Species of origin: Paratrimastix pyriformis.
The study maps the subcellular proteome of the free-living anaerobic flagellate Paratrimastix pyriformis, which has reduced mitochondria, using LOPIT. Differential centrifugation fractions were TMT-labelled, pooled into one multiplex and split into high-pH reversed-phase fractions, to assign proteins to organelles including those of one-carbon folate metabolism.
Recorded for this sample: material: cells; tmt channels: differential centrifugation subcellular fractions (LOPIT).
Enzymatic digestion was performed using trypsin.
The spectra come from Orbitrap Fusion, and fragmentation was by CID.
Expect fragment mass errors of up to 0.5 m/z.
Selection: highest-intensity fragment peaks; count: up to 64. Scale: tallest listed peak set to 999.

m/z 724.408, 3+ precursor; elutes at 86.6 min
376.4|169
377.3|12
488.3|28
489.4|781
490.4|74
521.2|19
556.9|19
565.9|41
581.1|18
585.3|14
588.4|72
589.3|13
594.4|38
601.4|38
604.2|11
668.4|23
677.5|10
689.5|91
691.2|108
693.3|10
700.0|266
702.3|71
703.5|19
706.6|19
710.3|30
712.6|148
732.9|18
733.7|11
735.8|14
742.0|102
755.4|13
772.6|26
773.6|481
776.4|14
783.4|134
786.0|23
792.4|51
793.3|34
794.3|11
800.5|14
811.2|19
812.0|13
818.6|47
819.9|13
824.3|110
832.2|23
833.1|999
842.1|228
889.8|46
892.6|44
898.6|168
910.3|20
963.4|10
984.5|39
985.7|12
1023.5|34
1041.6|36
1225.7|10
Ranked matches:
#1 [TMT6plex]-SNGLTAPNGPSQETVIK[TMT6plex] [very high, 99%]
Molecular formula: C88[13C]8H161N23[15N]2O31 | Share of listed intensity explained: 85% | Bonds covered: 12 of 16 | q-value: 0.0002 | Source protein: Narbonolide/10-deoxymethynolide synthase PikA1 (PAPYR_8948, A0ABQ8U9J5) | Organism: Paratrimastix pyriformis | Order not shown by the fragments: S1-G3, P7-N8, P10-S11
Identified fragments: 376.4 = y1, 377.3 = y1 M+1, 488.3 = b3, 489.4 = y2, 490.4 = y2 M+1, 565.9 = y8(2+), 588.4 = y3, 589.3 = y3 M+1, 594.4 = y9(2+), 601.4 = b4, 668.4 = b12-H2O(2+), 689.5 = y4, 691.2 = y11-H2O(2+) or y11-NH3(2+), 700.0 = y11(2+), 702.3 = b5, 703.5 = b5 M+1, 742.0 = b13(2+), 773.6 = b6, 783.4 = b14-H2O(2+), 786.0 = y13(2+), 792.4 = b14(2+), 818.6 = y5, 833.1 = b15-H2O(2+), 842.1 = b15(2+), 898.6 = b16(2+), 984.5 = b8, 985.7 = b8 M+1, 1023.5 = b9-H2O, 1041.6 = b9, 1225.7 = b11